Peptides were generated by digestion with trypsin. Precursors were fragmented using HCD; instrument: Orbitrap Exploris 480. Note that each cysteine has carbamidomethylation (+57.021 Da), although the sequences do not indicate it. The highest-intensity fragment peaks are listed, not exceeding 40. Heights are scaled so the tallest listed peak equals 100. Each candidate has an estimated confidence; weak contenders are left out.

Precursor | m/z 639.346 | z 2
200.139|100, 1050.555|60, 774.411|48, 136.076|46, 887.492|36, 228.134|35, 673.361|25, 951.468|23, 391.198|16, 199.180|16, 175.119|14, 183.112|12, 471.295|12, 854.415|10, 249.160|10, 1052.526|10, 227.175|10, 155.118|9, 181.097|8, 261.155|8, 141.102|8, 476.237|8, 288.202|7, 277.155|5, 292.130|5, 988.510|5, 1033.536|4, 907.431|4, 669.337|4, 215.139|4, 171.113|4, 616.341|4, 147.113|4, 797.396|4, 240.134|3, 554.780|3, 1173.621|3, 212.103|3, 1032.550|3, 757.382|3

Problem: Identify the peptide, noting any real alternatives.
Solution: NIYLTGAQELR
Confidence: high, 99%
Also possible: none in contention

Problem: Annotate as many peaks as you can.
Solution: [(136.08, "Y immonium"), (175.12, "y1"), (200.14, "a2"), (215.14, "internal LT"), (228.13, "b2"), (249.16, "internal IY-CO"), (277.16, "internal IY"), (288.20, "y2"), (391.20, "b3"), (616.34, "y5"), (673.36, "y6"), (757.38, "y7-NH3"), (774.41, "y7"), (887.49, "y8"), (1032.55, "y9-H2O"), (1033.54, "y9-NH3"), (1050.56, "y9")]
Apparently also in the isolation window: LITPGQTYVMR/2 at m/z 639.85, with b2 227.18, y5 669.34, y6 797.40, y7 854.42, y8 951.47